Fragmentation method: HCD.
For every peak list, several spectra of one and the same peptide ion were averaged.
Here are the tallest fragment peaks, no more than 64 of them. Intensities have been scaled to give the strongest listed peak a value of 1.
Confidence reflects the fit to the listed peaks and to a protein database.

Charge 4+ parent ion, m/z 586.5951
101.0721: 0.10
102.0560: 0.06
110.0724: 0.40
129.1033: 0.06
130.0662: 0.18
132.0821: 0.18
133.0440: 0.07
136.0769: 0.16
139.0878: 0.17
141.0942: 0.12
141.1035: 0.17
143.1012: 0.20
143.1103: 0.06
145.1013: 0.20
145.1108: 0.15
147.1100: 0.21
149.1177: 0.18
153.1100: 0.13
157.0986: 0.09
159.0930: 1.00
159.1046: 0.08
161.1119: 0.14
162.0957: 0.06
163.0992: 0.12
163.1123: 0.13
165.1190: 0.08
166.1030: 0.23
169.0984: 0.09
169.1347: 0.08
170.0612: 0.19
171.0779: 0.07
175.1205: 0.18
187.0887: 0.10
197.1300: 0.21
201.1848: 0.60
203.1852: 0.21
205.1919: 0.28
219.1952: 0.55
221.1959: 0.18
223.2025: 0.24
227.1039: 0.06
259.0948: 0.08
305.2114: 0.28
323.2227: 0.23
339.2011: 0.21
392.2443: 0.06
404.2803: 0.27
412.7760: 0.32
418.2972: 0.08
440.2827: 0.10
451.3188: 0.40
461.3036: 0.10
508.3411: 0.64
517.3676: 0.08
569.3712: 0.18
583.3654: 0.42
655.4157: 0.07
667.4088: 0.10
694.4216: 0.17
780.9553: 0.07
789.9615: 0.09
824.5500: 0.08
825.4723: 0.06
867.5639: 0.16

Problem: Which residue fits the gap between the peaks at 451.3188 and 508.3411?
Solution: Here the gap is 57.0223, a match for glycine (G) with its residue mass of 57.0215.

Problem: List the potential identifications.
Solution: (itraq8)-SK(itraq8)PPFPATSGAWGK(itraq8) [almost certain]

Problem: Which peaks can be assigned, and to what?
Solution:
mz,ion
159.09,imm(W)
305.21,tag ion
339.20,y3-NH3 2+
392.24,b1
412.78,b2 2+
451.32,y1
461.30,b3 2+
508.34,y2
583.37,b5 2+
667.41,b7 2+
694.42,y3
780.96,b10-H2O 2+
789.96,b10 2+
824.55,b2
825.47,b11 2+

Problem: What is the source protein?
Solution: NADH-quinone oxidoreductase subunit F (nuoF, P31979), residues 199 to 212.